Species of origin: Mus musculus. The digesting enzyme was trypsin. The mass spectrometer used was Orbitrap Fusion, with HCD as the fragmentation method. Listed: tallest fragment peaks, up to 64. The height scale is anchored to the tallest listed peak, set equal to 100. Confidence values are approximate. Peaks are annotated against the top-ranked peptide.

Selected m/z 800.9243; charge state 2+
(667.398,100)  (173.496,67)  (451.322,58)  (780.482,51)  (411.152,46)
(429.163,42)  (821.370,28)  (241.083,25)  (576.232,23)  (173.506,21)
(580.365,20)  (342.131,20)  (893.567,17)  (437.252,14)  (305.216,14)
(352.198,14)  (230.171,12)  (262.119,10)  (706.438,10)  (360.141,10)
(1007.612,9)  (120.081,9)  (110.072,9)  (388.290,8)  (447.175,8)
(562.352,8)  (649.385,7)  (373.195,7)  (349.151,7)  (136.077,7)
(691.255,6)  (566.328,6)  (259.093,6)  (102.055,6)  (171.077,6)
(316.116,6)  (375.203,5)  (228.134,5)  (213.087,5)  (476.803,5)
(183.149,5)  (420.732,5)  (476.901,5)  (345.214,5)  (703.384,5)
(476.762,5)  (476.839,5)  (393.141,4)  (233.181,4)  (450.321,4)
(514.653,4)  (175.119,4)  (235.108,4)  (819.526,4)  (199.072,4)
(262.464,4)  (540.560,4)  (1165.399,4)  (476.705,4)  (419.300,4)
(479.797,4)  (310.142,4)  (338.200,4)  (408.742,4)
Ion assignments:
| m/z | ion |
|---|---|
| 102.055 | a1+ |
| 120.081 | imm. F |
| 228.134 | int NL |
| 235.108 | int SF |
| 241.083 | b2-H2O+ |
| 259.093 | b2+ |
| 262.119 | int FN |
| 305.216 | cleaved tag |
| 342.131 | b3-H2O+ |
| 349.151 | int SFN |
| 360.141 | b3+ |
| 375.203 | int FNL |
| 429.163 | b4-H2O+ |
| 447.175 | b4+ |
| 451.322 | y1+ |
| 562.352 | y2-H2O+ |
| 576.232 | b5-H2O+ |
| 580.365 | y2+ |
| 649.385 | y3-H2O+ |
| 667.398 | y3+ |
| 691.255 | b6-NH3+ |
| 780.482 | y4+ |
| 821.370 | b7+ |
| 893.567 | y5+ |
| 1007.612 | y6+ |
Peptide matches: {"(+42.01)-SETSFNLISEK(+304.21)": "99%"}
PTMs: acetylation on the N-terminus and a TMTpro tag on K11; Elemental formula: C64[13C]7H114N14[15N]2O25; Error: +1.5 ppm; Intensity explained: 59%; Taxon: Mus musculus; Measured neutral mass: 1599.834 Da; Residues the ladder does not order: S1-E2